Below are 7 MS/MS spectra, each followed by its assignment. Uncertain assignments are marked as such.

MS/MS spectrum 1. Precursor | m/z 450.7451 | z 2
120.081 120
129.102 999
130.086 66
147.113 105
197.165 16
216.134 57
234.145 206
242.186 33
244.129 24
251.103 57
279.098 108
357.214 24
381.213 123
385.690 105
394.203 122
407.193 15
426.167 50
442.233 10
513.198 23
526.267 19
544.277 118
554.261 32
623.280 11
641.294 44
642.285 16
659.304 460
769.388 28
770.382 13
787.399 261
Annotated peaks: y1 +K at 147.11, y2 +S at 234.15, y3 +F at 381.21, y4 +Y at 544.28, y5 +D at 659.30, y6 +K at 787.40, y6^2 at 394.20, b2 +LK at 242.19, b3 +D at 357.21, y1-H2O at 129.10, y1-NH3 at 130.09, y2-H2O at 216.13, y4-H2O at 526.27, y5-H2O at 641.29, y6-H2O at 769.39, y6-NH3^2 at 385.69, precursor-NH3^2 at 442.23, internal-KD at 244.13, internal-DY-CO at 251.10, internal-DY at 279.10, internal-KDY at 407.19, internal-DYF at 426.17, internal-DYFS at 513.20, internal-KDYF at 554.26, imm. F at 120.08
Possible peptides:
#1 LKDYFSK	99%

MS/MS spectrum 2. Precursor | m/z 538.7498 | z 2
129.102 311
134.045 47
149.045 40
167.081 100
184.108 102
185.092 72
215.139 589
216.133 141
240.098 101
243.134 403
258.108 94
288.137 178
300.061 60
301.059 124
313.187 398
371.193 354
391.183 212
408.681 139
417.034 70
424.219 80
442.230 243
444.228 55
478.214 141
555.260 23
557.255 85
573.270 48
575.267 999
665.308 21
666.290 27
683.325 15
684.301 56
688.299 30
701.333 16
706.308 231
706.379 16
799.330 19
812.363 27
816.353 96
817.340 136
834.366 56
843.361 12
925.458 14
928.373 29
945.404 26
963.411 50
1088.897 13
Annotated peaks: y1 +D at 134.05, y3 +KE at 391.18, y4 +S at 478.21, y5 +P at 575.27, y5^2 at 288.14, y6 +M at 706.31, y7 +Q at 834.37, y8 +E at 963.41, b2 +LE at 243.13, b3 +Q at 371.19, y5-H2O at 557.26, y6-H2O at 688.30, y7-H2O at 816.35, y7-NH3 at 817.34, y7-H2O^2 at 408.68, y8-H2O at 945.40, a2 at 215.14, internal-PS-H2O at 167.08, internal-PS at 185.09, internal-SK at 216.13, internal-EQ-H2O at 240.10, internal-EQ at 258.11, internal-PSK at 313.19, internal-PSKE at 442.23, internal-MPSK at 444.23
Possible peptides:
#1 LEQMPSKED	99%

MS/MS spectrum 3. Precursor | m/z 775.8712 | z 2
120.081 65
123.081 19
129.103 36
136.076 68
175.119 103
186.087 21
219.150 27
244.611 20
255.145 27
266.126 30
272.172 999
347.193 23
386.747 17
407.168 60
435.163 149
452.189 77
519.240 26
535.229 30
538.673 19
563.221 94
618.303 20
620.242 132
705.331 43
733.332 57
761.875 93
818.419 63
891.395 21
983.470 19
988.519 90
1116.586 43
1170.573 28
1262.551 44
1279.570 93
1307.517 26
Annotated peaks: y1 +R at 175.12, y2 +P at 272.17, y7 at 818.42, y9 +GI at 988.52, y10 +Q at 1116.59, b4 at 435.16, b5 +Q at 563.22, b6 +G at 620.24, b7 +I at 733.33, b12 at 1279.57, y2-NH3 at 255.15, b12-NH3 at 1262.55, a4 at 407.17, a5 at 535.23, a7 at 705.33, internal-QG at 186.09, internal-HQ at 266.13, internal-EHQG at 452.19, imm. F at 120.08
Possible peptides:
#1 AN[-17.0265]EHQGIGFLNDPR	50%
#2 ANEHQ[-17.0265]GIGFLNDPR	10%
Same sequence; the site is what is uncertain.

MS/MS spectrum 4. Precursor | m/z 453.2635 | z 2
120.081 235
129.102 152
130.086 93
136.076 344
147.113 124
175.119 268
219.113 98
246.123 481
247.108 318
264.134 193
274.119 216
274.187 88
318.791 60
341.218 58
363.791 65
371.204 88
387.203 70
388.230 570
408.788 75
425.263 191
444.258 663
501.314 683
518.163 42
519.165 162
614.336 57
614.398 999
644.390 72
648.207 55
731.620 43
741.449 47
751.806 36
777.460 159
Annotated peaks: y1 +R at 175.12, y2 +V at 274.19, y3 +N at 388.23, y4 +I at 501.31, y5 +L at 614.40, y6 +Y at 777.46, y3-NH3 at 371.20, b2-H2O at 274.12, b3-H2O at 387.20, a2 at 264.13, precursor-H2O^2 at 444.26, internal-LIN at 341.22, imm. Y at 136.08
Possible peptides:
#1 QYLINVR	99%

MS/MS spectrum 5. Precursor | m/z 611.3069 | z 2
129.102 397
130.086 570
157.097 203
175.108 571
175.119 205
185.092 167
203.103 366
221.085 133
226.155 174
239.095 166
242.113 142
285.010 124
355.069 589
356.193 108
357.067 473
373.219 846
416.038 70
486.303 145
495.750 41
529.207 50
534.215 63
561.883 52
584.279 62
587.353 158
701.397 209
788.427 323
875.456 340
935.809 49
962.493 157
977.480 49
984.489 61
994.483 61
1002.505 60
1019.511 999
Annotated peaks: y1 +R at 175.12, y3 +PT at 373.22, y4 +I at 486.30, y5 +T at 587.35, y6 +N at 701.40, y7 +S at 788.43, y8 +S at 875.46, y9 +S at 962.49, y10 +G at 1019.51, b2 +TT at 203.10, y3-NH3 at 356.19, b2-H2O at 185.09, b3-H2O at 242.11, a2 at 175.11
Possible peptides:
#1 TTGSSSNTIPTR	99%

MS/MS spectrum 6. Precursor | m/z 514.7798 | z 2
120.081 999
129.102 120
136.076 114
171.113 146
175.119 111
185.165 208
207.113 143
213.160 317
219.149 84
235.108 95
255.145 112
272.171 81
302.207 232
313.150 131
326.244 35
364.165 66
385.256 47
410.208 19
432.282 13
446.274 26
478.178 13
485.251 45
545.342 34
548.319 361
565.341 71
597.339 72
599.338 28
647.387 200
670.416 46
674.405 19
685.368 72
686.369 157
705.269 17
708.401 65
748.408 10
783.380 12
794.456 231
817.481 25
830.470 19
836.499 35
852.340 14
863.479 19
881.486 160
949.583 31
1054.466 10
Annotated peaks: y1 +R at 175.12, y2 +P at 272.17, y3 +L at 385.26, y4 +Y at 548.32, y5 +V at 647.39, y6 +F at 794.46, y7 +S at 881.49, b2 +FS at 235.11, y2-NH3 at 255.15, y7-H2O at 863.48, b3-H2O at 364.17, a2 at 207.11, internal-FVY at 410.21, imm. F at 120.08, imm. Y at 136.08
Possible peptides:
#1 FSFVYLPR	99%

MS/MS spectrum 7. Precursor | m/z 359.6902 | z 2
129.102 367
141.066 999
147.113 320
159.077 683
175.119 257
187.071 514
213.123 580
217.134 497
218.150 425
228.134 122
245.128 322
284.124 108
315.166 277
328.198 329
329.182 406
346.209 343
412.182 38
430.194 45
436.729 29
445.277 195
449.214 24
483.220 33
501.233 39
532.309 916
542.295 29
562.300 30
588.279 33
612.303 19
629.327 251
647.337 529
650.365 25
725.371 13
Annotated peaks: y1 +K at 147.11, y2 +A at 218.15, y3 +Q at 346.21, y4 +V at 445.28, y5 +S at 532.31, y6 +D at 647.34, b2 +AD at 187.07, b5 +SVQ at 501.23, y1-H2O at 129.10, y3-H2O at 328.20, y3-NH3 at 329.18, y6-H2O at 629.33, y6-H2O^2 at 315.17, b5-H2O at 483.22, a2 at 159.08, internal-VQ at 228.13, internal-DSVQ at 430.19
Possible peptides:
#1 ADSVQAK	99%

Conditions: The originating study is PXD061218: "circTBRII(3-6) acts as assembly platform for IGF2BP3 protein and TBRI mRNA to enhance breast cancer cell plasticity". Material from Homo sapiens was analysed. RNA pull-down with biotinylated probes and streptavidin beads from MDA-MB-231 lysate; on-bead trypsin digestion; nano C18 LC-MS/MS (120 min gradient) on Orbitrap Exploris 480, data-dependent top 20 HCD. Sample conditions: strain: MDA-MB-231; material: cell lysate; extract: RNA pull-down with biotinylated antisense probe, on-bead tryptic digest. The digestion used trypsin. Fragmentation: HCD; instrument: Orbitrap Exploris 480.